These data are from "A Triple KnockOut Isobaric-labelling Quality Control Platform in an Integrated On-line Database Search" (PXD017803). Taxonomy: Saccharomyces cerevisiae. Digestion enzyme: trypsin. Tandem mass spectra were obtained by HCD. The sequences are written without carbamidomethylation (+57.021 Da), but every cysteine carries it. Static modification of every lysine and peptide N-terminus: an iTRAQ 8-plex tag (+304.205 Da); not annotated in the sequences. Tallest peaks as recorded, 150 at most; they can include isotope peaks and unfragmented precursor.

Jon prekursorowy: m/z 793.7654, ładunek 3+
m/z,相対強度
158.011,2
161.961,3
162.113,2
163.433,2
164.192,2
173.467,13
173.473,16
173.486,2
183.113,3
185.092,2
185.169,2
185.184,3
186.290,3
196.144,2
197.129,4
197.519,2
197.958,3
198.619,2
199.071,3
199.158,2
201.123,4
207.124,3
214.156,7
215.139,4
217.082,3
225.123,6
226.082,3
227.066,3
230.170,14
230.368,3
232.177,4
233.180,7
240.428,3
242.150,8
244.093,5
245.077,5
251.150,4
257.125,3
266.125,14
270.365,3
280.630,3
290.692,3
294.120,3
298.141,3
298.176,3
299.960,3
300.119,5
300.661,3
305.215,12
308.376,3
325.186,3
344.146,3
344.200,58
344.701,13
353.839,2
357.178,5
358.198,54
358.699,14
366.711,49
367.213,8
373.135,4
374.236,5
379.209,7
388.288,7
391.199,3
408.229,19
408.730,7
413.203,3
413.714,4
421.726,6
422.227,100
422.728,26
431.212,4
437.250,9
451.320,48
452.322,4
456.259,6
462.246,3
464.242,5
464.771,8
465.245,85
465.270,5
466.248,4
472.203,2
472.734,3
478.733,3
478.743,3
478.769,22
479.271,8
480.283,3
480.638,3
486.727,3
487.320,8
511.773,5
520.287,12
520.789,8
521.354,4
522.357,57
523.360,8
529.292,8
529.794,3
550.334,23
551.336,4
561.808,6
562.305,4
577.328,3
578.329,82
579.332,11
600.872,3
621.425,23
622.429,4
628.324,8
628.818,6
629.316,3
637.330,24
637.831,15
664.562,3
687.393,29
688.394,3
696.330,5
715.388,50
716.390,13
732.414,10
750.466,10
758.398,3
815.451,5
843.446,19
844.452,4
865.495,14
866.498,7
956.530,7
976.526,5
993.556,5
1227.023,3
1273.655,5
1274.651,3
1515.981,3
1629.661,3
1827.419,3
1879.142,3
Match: CIHQLTTDLQDEVAK
Confidence: very high
Modified residues: only the fixed ones | Elemental formula: C88[13C]14H171N27[15N]2O33S | Calculated mass: 2378.2725 Da | Bond coverage: 13 of 14 | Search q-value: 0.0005 | Order taken from the database: T7-D8
Peak annotations: 451.320 is y1; 522.357 is y2; 621.425 is y3; 750.466 is y4; 865.495 is y5; 993.556 is y6; 465.245 is b1; 578.329 is b2; 715.388 is b3; 358.198 is b3 2+; 843.446 is b4; 422.227 is b4 2+; 956.530 is b5; 478.769 is b5 2+; 529.292 is b6 2+; 1273.655 is b8; 637.330 is b8 2+; 976.526 is y6-NH3; 413.714 is b4-NH3 2+; 520.287 is b6-H2O 2+; 628.324 is b8-H2O 2+; 628.818 is b8-NH3 2+; 437.250 is a1; 550.334 is a2; 687.393 is a3; 815.451 is a4; 197.129 is int(LT-H2O); 199.071 is int(TD-H2O); 214.156 is int(QL-CO); 215.139 is int(LT); 217.082 is int(TD); 227.066 is int(DE-H2O); 242.150 is int(QL); 244.093 is int(QD); 245.077 is int(DE); 251.150 is int(IH); 266.125 is int(HQ); 344.146 is int(DEV); 357.178 is int(DLQ); 373.135 is int(QDE); 379.209 is int(IHQ); 431.212 is int(LTTD); 472.203 is int(DLQD); 305.215 is intact tag; 358.699 is b3 2+ 13C; 422.728 is b4 2+ 13C; 452.322 is y1 13C; 466.248 is b1 13C; 479.271 is b5 2+ 13C; 520.789 is b6-H2O 2+ 13C; 523.360 is y2 13C; 529.794 is b6 2+ 13C; 551.336 is a2 13C; 579.332 is b2 13C; 622.429 is y3 13C; 629.316 is b8-NH3 2+ 13C; 637.831 is b8 2+ 13C; 688.394 is a3 13C; 716.390 is b3 13C; 844.452 is b4 13C; 866.498 is y5 13C; 1274.651 is b8 13C